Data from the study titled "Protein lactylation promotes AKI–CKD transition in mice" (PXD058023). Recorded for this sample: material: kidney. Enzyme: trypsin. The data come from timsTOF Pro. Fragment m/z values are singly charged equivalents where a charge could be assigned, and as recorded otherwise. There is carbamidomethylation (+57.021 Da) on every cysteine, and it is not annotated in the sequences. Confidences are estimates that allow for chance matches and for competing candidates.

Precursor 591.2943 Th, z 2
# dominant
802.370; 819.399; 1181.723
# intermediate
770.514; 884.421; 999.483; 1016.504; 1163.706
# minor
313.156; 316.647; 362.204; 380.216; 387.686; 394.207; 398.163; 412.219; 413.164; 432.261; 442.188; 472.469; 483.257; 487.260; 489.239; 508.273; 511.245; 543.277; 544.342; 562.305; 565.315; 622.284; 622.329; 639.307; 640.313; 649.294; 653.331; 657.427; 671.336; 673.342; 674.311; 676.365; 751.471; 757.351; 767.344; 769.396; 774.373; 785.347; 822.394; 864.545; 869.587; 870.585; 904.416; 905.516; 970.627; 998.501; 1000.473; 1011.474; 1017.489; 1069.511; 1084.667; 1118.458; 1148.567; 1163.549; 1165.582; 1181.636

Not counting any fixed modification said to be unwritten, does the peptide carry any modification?
Yes, namely hydroxyisobutyrylation on K8.

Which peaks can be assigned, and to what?
380.216 is y(2); 543.277 is y(3); 671.336 is y(4); 1011.474 is y(7); 511.245 is b(5); 639.307 is b(6); 802.370 is b(7); 1016.504 is b(8); 362.204 is y(2)-H2O; 653.331 is y(4)-H2O; 622.284 is b(6)-NH3; 785.347 is b(7)-NH3; 999.483 is b(8)-NH3; 483.257 is a(5); 774.373 is a(7); 398.163 is int GPNE

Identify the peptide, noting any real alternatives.
LGPNEQYK(hib)F (fairly high)

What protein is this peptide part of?
Cytochrome c oxidase subunit NDUFA4 (Ndufa4, Q62425), residues 57 to 65.